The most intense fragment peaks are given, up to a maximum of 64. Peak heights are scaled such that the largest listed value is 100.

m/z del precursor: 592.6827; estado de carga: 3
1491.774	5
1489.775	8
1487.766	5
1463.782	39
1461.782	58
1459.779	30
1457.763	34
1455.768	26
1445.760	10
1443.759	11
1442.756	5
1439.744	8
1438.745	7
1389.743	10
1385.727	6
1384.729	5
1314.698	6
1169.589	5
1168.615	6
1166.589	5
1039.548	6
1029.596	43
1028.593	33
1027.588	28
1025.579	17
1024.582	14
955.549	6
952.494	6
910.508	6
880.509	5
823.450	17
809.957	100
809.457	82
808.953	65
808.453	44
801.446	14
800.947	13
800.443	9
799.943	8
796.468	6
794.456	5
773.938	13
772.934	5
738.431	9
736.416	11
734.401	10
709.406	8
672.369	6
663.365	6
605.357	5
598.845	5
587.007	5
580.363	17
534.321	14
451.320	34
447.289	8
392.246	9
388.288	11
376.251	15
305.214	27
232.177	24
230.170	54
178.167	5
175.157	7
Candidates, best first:
- [+304.2071]-SK[+304.2071]ENEEK[+304.2071]: strong
Matched intensity: 13%
Backbone bonds with an ion: 6 of 6
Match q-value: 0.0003
Neutral mass: 1775.026 Da
Order not shown by the fragments: none
Assigned peaks: y1 (451.320), tag ion (305.214), y4 (823.450), y2 (580.363), b4^2 (534.321), b1 (392.246), y3 (709.406), y5 (952.494), b6^2 (663.365), precursor-NH3^3 (587.007), b5^2 (598.845)

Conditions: Sample source (organism): Arabidopsis thaliana. Sample conditions: material: seedlings; medium: MS solid medium. Protease for the digest: trypsin. MS instrument: Q Exactive HF | fragmentation: HCD.